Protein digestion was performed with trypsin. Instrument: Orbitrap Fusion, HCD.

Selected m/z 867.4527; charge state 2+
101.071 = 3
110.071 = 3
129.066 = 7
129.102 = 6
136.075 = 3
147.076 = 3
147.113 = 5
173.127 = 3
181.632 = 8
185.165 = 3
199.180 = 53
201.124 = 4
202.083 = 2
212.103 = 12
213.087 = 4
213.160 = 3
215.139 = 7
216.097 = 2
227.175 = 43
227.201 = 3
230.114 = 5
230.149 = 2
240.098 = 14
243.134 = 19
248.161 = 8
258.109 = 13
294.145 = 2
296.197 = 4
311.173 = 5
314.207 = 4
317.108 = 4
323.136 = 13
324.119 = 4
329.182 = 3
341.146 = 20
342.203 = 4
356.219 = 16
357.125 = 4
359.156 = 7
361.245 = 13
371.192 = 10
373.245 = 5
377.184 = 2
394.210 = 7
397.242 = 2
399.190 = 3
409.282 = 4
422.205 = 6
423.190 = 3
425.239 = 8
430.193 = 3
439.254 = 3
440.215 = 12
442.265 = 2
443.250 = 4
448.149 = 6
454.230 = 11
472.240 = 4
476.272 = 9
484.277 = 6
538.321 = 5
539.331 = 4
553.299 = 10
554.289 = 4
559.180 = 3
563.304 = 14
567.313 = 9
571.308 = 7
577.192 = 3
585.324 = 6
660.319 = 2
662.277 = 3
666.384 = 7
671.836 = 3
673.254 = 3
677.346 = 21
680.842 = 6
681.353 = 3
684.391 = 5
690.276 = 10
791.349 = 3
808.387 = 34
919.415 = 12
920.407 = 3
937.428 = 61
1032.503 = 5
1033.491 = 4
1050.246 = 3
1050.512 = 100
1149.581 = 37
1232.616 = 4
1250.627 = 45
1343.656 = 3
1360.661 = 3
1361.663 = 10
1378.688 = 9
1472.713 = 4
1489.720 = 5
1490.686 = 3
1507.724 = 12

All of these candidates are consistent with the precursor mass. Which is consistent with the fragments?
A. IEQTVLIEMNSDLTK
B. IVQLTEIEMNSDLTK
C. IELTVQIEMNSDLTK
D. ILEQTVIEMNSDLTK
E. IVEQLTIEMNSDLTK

D. Matched ions (b and y): 14 for A, 11 for B, 13 for C, 18 for D and 12 for E.

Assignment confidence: very strong
Peak annotations:
- Q immonium, 101.07
- y_1-H2O, 129.10
- y_1, 147.11
- int. TV-CO, 173.13
- int. VI-CO, 185.17
- a_2, 199.18
- int. TV, 201.12
- int. NS, 202.08
- int. QT-H2O, 212.10
- int. VI, 213.16
- int. LT, 215.14
- b_2, 227.18
- int. QT, 230.11
- y_2-H2O, 230.15
- int. EQ-H2O, 240.10
- int. LE, 243.13
- y_2, 248.16
- int. EQ, 258.11
- int. TVI-H2O, 296.20
- int. QTV-H2O, 311.17
- int. TVI, 314.21
- int. NSD, 317.11
- int. QTV, 329.18
- int. EQT-H2O, 341.15
- int. VIE, 342.20
- b_3, 356.22
- int. EQT, 359.16
- y_3, 361.25
- int. LEQ, 371.19
- int. NSDL, 430.19
- int. QTVI, 442.27
- int. TVIE, 443.25
- int. MNSD, 448.15
- int. LEQT, 472.24
- y_4, 476.27
- b_4, 484.28
- y_5, 563.30
- b_5-H2O, 567.31
- b_5, 585.32
- y_6-NH3, 660.32
- b_6-H2O, 666.38
- y_6, 677.35
- y_12-H2O^2+, 680.84
- b_6, 684.39
- y_7, 808.39
- y_8-H2O, 919.42
- y_8-NH3, 920.41
- y_8, 937.43
- y_9-H2O, 1032.50
- y_9-NH3, 1033.49
- y_9, 1050.51
- y_10, 1149.58
- y_11-H2O, 1232.62
- y_11, 1250.63
- y_12-NH3, 1361.66
- y_12, 1378.69
- y_13-H2O, 1489.72
- y_13, 1507.72